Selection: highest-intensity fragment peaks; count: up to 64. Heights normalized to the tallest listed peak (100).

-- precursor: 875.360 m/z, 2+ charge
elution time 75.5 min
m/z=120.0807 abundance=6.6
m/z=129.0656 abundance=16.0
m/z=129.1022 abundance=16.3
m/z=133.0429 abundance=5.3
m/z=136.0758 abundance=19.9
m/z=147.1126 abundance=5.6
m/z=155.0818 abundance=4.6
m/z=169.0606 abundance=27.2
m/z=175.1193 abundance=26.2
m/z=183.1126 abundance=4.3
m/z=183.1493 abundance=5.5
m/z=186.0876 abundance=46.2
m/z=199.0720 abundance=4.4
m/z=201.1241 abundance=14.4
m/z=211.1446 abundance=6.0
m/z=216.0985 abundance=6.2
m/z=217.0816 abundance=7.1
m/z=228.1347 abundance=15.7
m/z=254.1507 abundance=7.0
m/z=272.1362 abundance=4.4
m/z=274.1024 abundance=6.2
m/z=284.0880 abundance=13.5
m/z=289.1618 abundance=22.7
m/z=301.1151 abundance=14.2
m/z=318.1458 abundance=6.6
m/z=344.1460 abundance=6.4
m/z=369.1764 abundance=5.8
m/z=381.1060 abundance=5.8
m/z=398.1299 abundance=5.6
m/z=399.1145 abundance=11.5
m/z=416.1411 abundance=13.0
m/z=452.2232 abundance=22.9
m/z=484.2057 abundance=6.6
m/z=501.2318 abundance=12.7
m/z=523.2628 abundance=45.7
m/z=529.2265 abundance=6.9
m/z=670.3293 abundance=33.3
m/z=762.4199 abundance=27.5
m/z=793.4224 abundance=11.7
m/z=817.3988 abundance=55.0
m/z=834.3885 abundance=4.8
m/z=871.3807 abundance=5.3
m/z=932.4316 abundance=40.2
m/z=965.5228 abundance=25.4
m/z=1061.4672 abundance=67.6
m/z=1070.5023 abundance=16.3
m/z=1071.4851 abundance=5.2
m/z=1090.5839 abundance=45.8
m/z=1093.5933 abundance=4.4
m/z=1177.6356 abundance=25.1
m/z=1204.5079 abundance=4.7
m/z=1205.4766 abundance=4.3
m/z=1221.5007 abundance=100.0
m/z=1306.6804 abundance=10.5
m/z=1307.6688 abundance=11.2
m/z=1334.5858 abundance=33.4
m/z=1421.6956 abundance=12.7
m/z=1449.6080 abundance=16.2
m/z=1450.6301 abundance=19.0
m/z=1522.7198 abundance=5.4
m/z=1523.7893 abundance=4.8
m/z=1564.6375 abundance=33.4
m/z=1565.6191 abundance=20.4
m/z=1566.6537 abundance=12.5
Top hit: GQDDLC[Carbamidomethyl]EDFFAYNR
Estimated probability: 99%
Alternatives: none close
Mods: carbamidomethylation on C6 | Molecular formula: C75H104N20O27S | Share of listed intensity explained: 62% | Cleavages seen: 12 of 13 | Protein's organism: Solanum lycopersicum
Identified fragments:
m/z=120.0807 abundance=6.6 annotation=immonium F
m/z=129.0656 abundance=16.0 annotation=?
m/z=129.1022 abundance=16.3 annotation=?
m/z=133.0429 abundance=5.3 annotation=immonium C(cam)
m/z=136.0758 abundance=19.9 annotation=immonium Y
m/z=147.1126 abundance=5.6 annotation=?
m/z=155.0818 abundance=4.6 annotation=?
m/z=169.0606 abundance=27.2 annotation=b2-NH3
m/z=175.1193 abundance=26.2 annotation=y1
m/z=183.1126 abundance=4.3 annotation=?
m/z=183.1493 abundance=5.5 annotation=?
m/z=186.0876 abundance=46.2 annotation=b2
m/z=199.0720 abundance=4.4 annotation=?
m/z=201.1241 abundance=14.4 annotation=?
m/z=211.1446 abundance=6.0 annotation=?
m/z=216.0985 abundance=6.2 annotation=?
m/z=217.0816 abundance=7.1 annotation=?
m/z=228.1347 abundance=15.7 annotation=?
m/z=254.1507 abundance=7.0 annotation=?
m/z=272.1362 abundance=4.4 annotation=y2-NH3
m/z=274.1024 abundance=6.2 annotation=?
m/z=284.0880 abundance=13.5 annotation=b3-NH3
m/z=289.1618 abundance=22.7 annotation=y2
m/z=301.1151 abundance=14.2 annotation=b3
m/z=318.1458 abundance=6.6 annotation=?
m/z=344.1460 abundance=6.4 annotation=internal-DDL
m/z=369.1764 abundance=5.8 annotation=?
m/z=381.1060 abundance=5.8 annotation=?
m/z=398.1299 abundance=5.6 annotation=b4-H2O
m/z=399.1145 abundance=11.5 annotation=b4-NH3
m/z=416.1411 abundance=13.0 annotation=b4
m/z=452.2232 abundance=22.9 annotation=y3
m/z=484.2057 abundance=6.6 annotation=?
m/z=501.2318 abundance=12.7 annotation=a5
m/z=523.2628 abundance=45.7 annotation=y4
m/z=529.2265 abundance=6.9 annotation=b5
m/z=670.3293 abundance=33.3 annotation=y5
m/z=762.4199 abundance=27.5 annotation=?
m/z=793.4224 abundance=11.7 annotation=?
m/z=817.3988 abundance=55.0 annotation=y6
m/z=834.3885 abundance=4.8 annotation=?
m/z=871.3807 abundance=5.3 annotation=?
m/z=932.4316 abundance=40.2 annotation=y7
m/z=965.5228 abundance=25.4 annotation=?
m/z=1061.4672 abundance=67.6 annotation=y8
m/z=1070.5023 abundance=16.3 annotation=?
m/z=1071.4851 abundance=5.2 annotation=?
m/z=1090.5839 abundance=45.8 annotation=?
m/z=1093.5933 abundance=4.4 annotation=?
m/z=1177.6356 abundance=25.1 annotation=?
m/z=1204.5079 abundance=4.7 annotation=?
m/z=1205.4766 abundance=4.3 annotation=?
m/z=1221.5007 abundance=100.0 annotation=y9
m/z=1306.6804 abundance=10.5 annotation=?
m/z=1307.6688 abundance=11.2 annotation=?
m/z=1334.5858 abundance=33.4 annotation=y10
m/z=1421.6956 abundance=12.7 annotation=?
m/z=1449.6080 abundance=16.2 annotation=y11
m/z=1450.6301 abundance=19.0 annotation=?
m/z=1522.7198 abundance=5.4 annotation=?
m/z=1523.7893 abundance=4.8 annotation=?
m/z=1564.6375 abundance=33.4 annotation=y12
m/z=1565.6191 abundance=20.4 annotation=?
m/z=1566.6537 abundance=12.5 annotation=?

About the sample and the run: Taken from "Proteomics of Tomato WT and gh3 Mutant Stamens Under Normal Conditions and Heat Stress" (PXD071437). Taxonomy: Solanum lycopersicum. Sample conditions: strain: Micro-Tom; material: stamens from 10 mm floral buds. Digest: trypsin. Instrument for these spectra: Q Exactive.